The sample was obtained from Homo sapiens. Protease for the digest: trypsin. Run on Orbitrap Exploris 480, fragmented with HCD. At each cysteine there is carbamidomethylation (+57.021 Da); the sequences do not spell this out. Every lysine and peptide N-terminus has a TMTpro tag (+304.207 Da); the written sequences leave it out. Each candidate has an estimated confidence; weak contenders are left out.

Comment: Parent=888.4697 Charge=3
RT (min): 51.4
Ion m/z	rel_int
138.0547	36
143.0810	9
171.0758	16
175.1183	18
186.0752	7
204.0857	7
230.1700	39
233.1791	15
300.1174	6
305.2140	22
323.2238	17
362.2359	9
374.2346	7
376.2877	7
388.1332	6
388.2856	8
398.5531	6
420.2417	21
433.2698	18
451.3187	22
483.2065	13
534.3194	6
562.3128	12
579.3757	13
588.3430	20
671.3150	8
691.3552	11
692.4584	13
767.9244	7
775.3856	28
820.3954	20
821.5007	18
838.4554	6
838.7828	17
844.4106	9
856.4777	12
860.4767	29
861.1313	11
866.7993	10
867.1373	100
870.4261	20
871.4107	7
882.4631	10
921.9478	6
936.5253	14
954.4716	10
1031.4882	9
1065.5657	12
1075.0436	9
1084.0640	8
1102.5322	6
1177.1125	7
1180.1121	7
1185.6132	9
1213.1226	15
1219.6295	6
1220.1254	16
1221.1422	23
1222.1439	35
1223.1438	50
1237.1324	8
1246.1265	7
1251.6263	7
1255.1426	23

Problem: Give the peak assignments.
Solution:
y1: 451.3187
y2: 579.3757
y3: 692.4584
y4: 821.5007
y5: 936.5253
y6: 1065.5657
b1: 433.2698
b2: 562.3128
b3: 691.3552
b4: 820.3954
b10^2: 921.9478
b6-64: 1031.4882
b7-64: 1102.5322
a2: 534.3194
precursor-64^3: 867.1373
precursor-18^3: 882.4631
tag ion: 305.2140

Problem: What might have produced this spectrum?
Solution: QEEEM[+15.9949]QAKEDELQK (confidence 0.99)

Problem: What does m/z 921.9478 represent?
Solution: That peak, m/z 921.9478, is b10^2: the first 10 residues (QEEEMQAKED), charge 2+.

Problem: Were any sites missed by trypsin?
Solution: 1 (after K8).

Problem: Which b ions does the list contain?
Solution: b1, b2, b3, b4 and b10.